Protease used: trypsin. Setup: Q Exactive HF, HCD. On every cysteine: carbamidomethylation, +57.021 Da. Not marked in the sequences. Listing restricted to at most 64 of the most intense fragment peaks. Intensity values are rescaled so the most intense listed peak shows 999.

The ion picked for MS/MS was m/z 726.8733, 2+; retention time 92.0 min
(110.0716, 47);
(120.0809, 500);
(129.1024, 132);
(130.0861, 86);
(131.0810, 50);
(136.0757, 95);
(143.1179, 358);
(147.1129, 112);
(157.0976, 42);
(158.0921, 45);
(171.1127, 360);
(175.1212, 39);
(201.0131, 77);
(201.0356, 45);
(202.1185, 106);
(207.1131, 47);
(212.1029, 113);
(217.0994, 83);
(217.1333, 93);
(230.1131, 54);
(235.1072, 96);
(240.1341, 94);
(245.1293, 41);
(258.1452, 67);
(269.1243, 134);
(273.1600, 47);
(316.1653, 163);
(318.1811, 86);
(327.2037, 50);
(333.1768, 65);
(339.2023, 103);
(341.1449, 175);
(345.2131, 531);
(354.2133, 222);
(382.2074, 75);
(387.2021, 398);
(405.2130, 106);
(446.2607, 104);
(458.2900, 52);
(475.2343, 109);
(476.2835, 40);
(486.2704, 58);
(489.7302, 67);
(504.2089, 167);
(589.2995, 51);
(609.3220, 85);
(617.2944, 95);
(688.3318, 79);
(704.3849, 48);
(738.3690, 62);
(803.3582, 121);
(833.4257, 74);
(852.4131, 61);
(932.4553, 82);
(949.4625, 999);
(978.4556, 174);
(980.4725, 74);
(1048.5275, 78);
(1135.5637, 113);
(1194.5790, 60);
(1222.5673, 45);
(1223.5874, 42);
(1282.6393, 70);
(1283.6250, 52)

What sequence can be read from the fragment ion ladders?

The uncharged mass of the precursor at m/z 726.8733 (2+) is 1451.732 Da.

For the y series, read from the C-terminus and start from water plus a proton (19.018):
y1 147.1129: +128.0951 = K
y(n) 333.1768: +186.0639 = a gap that could be W, or A + D, or E + G
y(n) 446.2607: +113.0839 = L/I
y(n) 609.3220: +163.0613 = Y
y(n) 738.3690: +129.0470 = E
y(n) 852.4131: +114.0441 = N
y(n) 949.4625: +97.0494 = P
y(n) 1048.5275: +99.0650 = V
y(n) 1135.5637: +87.0362 = S
y(n) 1282.6393: +147.0756 = F
Spacing between the final y ion and MH+: 170.10 = a gap that could be A + V, or G + L/I

Stepping through the b ions from the N-terminus, beginning from a proton (1.007):
b2 171.1127: +170.1054 = a gap that could be A + V, or G + L/I
b3 318.1811: +147.0684 = F
b4 405.2130: +87.0319 = S

These steps get as far as (170.1054 Da)FSVPNEYL(186.0639 Da)K, leaving the gaps open. Each L may be isoleucine.

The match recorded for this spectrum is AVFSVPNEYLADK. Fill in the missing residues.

AV accounts for the 170.1054 gap (calc. 170.106).
AD accounts for the 186.0639 gap (calc. 186.064).
The peptide's calculated mass is 1451.730 Da.

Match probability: 99%
Fragment ions:
mz,ion
120.08,immonium F
129.10,y1-H2O
130.09,y1-NH3
136.08,immonium Y
143.12,a2
147.11,y1
171.11,b2
207.11,internal FS-CO
212.10,internal PN
217.10,internal FS-H2O
235.11,internal FS
318.18,b3
333.18,y3
341.14,internal PNE
387.20,b4-H2O
405.21,b4
446.26,y4
475.23,y8++
486.27,b5-H2O
504.21,internal PNEY
609.32,y5
617.29,internal PNEYL
688.33,internal PNEYLA
738.37,y6
852.41,y7
949.46,y8
1048.53,y9
1135.56,y10
1282.64,y11